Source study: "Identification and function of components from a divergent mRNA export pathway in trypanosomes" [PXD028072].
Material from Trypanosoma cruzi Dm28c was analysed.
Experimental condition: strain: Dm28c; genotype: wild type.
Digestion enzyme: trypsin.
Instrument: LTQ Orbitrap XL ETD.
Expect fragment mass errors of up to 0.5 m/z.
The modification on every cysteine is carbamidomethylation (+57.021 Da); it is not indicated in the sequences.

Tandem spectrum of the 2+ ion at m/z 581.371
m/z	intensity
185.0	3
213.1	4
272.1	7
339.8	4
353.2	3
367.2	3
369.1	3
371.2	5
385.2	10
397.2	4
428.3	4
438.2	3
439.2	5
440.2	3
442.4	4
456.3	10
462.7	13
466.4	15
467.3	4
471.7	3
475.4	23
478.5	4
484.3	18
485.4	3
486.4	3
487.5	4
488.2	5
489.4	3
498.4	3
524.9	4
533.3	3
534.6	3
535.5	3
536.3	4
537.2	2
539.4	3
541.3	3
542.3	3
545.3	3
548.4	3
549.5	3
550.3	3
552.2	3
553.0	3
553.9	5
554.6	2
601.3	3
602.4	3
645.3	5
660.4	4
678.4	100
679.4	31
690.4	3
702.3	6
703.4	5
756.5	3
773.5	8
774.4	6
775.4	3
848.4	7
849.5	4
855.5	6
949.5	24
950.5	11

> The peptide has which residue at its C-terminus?
Lysine, symbol K.

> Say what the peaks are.
y3 +HIK	397.2
y6 +PAI	678.4
y8 +GI	848.4
y9 +T	949.5
y9(2+)	475.4
b2 +LV	213.1
b4 +TG	371.2
b5 +I	484.3
b4-18	353.2
a5	456.3
b5-18 or y9-18(2+)	466.4
b5 iso1	485.4
y6 iso1	679.4
y8 iso1	849.5
y9 iso1	950.5

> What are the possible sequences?
- LVTGIPAIHIK (prob. 0.99)

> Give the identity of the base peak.
That peak, m/z 678.4, is y6: the last 6 residues (PAIHIK), charge 1+.

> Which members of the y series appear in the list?
y3, y6, y8 and y9.

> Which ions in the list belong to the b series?
b2, b4 and b5.